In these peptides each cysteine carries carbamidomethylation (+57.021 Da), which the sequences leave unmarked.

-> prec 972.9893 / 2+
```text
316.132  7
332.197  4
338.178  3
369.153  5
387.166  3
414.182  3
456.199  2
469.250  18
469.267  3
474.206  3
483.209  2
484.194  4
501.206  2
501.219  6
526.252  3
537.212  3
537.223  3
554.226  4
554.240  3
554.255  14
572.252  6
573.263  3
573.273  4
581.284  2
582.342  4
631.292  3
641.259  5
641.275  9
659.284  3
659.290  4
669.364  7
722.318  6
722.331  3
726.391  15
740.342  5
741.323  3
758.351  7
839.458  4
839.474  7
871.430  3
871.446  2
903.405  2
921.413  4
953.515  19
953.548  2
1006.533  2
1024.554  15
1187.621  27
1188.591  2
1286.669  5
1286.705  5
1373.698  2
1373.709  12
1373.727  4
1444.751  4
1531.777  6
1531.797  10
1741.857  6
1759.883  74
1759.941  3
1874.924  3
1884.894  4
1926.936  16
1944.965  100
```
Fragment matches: y3 +GQK at 332.197 | y4 +H at 469.250 | y5 +I at 582.342 | y6 +S at 669.364 | y7 +G at 726.391 | y8 +L at 839.474 | y9 +N at 953.515 | y10 +A at 1024.554 | y11 +Y at 1187.621 | y12 +V at 1286.669 | y13 +S at 1373.709 | y14 +A at 1444.751 | y15 +S at 1531.777 | y17 +PM at 1759.883 | b4 at 414.182 | b5 +S at 501.219 | b6 +A at 572.252 | b7 +S at 659.284 | b8 +V at 758.351 | b9 +Y at 921.413 | y10-H2O at 1006.533 | y17-H2O at 1741.857 | y17-H2O++ at 871.430 | b5-H2O at 483.209 | b5-NH3 at 484.194 | b6-H2O at 554.240 | b7-H2O at 641.275 | b8-H2O at 740.342 | b8-NH3 at 741.323 | b9-H2O at 903.405 | a7 at 631.292 | prec at 1944.965 | int(PMS) at 316.132 | int(PMSAS) at 474.206 | int(PMSASV) at 573.273
Call: ANPMSASVYANLGSIHGQK
Match confidence: confident
Elemental formula: C83H133N25O27S; Calculated monoisotopic mass: 1943.9523 Da; Mass error: +6.0 ppm; Order taken from the database: A1-N2, P3-M4, G17-K19

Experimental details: Species sampled: Chryseobacterium nematophagum. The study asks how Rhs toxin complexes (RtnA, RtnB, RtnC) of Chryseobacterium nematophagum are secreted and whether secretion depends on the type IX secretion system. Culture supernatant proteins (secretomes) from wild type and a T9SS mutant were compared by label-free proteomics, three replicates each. Recorded for this sample: material: culture supernatant (secreted proteins); genotype: wild type; time: overnight culture; extract: TCA precipitation. Proteolytic enzyme: trypsin. What were the spectra measured on? timsTOF HT.